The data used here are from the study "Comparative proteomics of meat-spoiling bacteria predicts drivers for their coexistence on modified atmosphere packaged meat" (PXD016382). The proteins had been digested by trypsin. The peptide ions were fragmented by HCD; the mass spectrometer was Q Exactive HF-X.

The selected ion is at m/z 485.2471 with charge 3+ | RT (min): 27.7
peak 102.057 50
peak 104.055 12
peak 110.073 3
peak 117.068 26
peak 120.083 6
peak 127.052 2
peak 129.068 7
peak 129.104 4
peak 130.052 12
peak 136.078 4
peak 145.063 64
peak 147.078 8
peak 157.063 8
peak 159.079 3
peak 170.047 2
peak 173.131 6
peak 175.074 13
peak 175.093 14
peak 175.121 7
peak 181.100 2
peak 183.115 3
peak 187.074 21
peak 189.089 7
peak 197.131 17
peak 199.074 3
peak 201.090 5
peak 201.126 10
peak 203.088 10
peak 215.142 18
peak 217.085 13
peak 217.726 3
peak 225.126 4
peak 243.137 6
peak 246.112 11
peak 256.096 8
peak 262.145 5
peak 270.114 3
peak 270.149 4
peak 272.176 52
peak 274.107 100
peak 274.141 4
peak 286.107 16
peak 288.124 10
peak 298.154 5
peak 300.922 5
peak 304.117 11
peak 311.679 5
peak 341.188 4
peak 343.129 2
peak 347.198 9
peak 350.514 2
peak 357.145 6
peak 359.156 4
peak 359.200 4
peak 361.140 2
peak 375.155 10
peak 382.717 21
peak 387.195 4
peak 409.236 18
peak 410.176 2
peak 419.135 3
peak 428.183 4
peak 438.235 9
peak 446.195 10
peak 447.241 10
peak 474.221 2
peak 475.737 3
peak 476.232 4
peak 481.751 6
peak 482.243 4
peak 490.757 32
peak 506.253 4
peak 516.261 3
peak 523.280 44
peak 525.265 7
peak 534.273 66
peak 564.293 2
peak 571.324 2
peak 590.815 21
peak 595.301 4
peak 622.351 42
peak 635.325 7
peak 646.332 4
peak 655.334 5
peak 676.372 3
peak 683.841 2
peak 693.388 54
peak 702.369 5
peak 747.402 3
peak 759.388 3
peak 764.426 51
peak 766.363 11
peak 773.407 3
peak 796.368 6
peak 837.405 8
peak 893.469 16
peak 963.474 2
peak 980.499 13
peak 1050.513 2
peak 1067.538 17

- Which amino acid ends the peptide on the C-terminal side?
  It is arginine (R).

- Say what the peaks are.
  {"y1 +R": 175.121, "y2 +P": 272.176, "y3 +H": 409.236, "y4 +N": 523.280, "y4++": 262.145, "y5 +V": 622.351, "y5++": 311.679, "y6 +A": 693.388, "y6++": 347.198, "y7 +A": 764.426, "y7++": 382.717, "y8 +E": 893.469, "y8++": 447.241, "y9 +S": 980.499, "y9++": 490.757, "y10 +S": 1067.538, "y10++": 534.273, "y11++ +I": 590.815, "y12++ +E": 655.334, "b2 +SG": 145.063, "b3 +E": 274.107, "b4 +I": 387.195, "b5 +S": 474.221, "y4-NH3": 506.253, "y7-NH3": 747.402, "y8-H2O++": 438.235, "y9-NH3": 963.474, "y9-H2O++": 481.751, "y9-NH3++": 482.243, "y10-NH3": 1050.513, "y10-H2O++": 525.265, "y12-H2O++": 646.332, "b2-H2O": 127.052, "b3-H2O": 256.096, "a2": 117.068, "a3": 246.112, "a4": 359.200, "internal SS-CO": 147.078, "internal SS-H2O": 157.063, "internal GE-CO": 159.079, "internal IS-CO": 173.131, "internal SS": 175.074, "internal IS-H2O": 183.115, "internal GE": 187.074, "internal SE-CO": 189.089, "internal SE-H2O": 199.074, "internal EA": 201.090, "internal IS": 201.126, "internal EI-CO": 215.142, "internal SE": 217.085, "internal EI-H2O": 225.126, "internal EI": 243.137, "internal SEA-H2O": 270.114, "internal SSE-H2O": 286.107, "internal SEA": 288.124, "internal SSE": 304.117, "internal SSEA": 375.155, "immonium E": 102.057, "immonium H": 110.073}

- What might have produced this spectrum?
  SGEISSEAAVNHPR 99%

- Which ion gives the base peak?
  It is b3 at m/z 274.107: the first 3 residues (SGE), charge 1+.

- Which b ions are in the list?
  b2, b3, b4 and b5.

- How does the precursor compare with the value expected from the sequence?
  m/z (calc) = 485.2392; error = +16.3 ppm.